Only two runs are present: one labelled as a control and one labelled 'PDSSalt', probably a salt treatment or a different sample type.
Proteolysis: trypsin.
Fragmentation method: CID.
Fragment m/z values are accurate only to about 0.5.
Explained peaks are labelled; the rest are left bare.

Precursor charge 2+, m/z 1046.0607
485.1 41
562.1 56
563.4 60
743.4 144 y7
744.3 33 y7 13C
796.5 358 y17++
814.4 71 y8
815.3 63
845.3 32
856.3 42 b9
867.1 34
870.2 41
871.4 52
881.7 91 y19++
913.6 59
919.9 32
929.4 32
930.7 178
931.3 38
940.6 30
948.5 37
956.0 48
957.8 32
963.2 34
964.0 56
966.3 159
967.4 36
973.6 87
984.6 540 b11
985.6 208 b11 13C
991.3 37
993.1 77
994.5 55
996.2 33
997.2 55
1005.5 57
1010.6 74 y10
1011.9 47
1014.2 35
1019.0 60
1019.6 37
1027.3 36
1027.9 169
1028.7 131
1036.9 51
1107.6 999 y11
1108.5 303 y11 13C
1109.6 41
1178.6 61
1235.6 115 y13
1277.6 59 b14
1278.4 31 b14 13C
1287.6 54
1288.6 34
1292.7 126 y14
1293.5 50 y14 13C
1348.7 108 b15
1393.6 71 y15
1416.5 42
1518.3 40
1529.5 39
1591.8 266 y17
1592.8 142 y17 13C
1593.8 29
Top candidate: VMVGLPTTGGAPPVAPVEEAAK
P(correct): 99%
Formula: C93H155N23O29S | Theoretical neutral mass: 2090.1082 Da | Intensity explained: 61% | Backbone bonds with an ion: 9 of 21 | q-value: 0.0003 | Measured neutral mass: 2090.107 Da | Order taken from the database: V1-V3, G4-L5, P6-T7, G10-A11, P13-V14, P16-K22